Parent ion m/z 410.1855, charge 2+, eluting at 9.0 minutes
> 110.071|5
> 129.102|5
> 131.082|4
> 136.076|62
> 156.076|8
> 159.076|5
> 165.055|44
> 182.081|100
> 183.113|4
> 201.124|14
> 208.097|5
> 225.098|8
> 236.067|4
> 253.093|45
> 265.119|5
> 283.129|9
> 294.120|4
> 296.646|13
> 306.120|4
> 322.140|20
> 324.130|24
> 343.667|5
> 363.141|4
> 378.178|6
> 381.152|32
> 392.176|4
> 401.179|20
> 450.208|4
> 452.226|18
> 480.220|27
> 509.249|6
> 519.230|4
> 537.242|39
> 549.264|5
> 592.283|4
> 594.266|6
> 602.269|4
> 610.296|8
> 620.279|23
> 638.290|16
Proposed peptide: DHAGVGTY [0.99]
Modifications: none
Molecular formula: C35H50N10O13
Mass error: +0.7 ppm
Intensity explained: 79%
Bond coverage: 6 of 7
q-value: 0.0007
Neutral mass: 818.356 Da
Specificity: one end was not made by the enzyme
Assigned peaks: {"imm. H": 110.071, "internal-GT-CO": 131.082, "imm. Y": 136.076, "internal-GT": 159.076, "y1": 182.081, "a2": 225.098, "b2": 253.093, "y2-H2O": 265.119, "y2": 283.129, "b3-H2O": 306.120, "y3-H2O": 322.140, "b3": 324.130, "y7-H2O++": 343.667, "b4-H2O": 363.141, "b4": 381.152, "precursor-H2O++": 401.179, "a5": 452.226, "b5": 480.220, "a6": 509.249, "b6-H2O": 519.230, "b6": 537.242, "y6-H2O": 549.264, "a7": 610.296, "b7-H2O": 620.279, "b7": 638.290}

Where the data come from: The sample: organism: Desulfofundulus kuznetsovii; strain: TPOSR; material: cells; genotype: wild type; treatment: electron donor: butanol; dose: 5 mM; medium: sulfate basal medium with cobalt and vitamin B12; time: mid-exponential phase; setting: 55 °C. Digestion enzyme: trypsin. The measurements used Orbitrap Exploris 480 as the mass spectrometer and HCD for fragmentation.